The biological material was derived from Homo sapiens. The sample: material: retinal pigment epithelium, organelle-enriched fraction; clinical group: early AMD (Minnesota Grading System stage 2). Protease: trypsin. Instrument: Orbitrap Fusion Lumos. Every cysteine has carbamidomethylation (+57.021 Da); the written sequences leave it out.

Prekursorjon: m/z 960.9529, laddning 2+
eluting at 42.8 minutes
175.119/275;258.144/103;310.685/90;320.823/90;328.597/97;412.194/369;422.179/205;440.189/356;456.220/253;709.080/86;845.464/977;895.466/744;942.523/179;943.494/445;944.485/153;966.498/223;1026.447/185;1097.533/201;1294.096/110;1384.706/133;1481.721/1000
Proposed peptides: {"GTGSHPWTMAPPPGSTPSR": "90%"}
Modifications: none
Molecular formula: C83H125N25O26S
Theoretical neutral mass: 1919.8948 Da
Error: -1.9 ppm
Explained intensity: 57%
Protein match: RNA-binding protein Musashi homolog 1 (MSI1, O43347)
Position in protein: 285-303
Neutral mass: 1919.891 Da
Labelled peaks:
* 175.119 = y_1
* 412.194 = a_5
* 422.179 = b_5-H2O
* 440.189 = b_5
* 895.466 = y_9
* 966.498 = y_10
* 1026.447 = b_10
* 1097.533 = y_11
* 1481.721 = y_14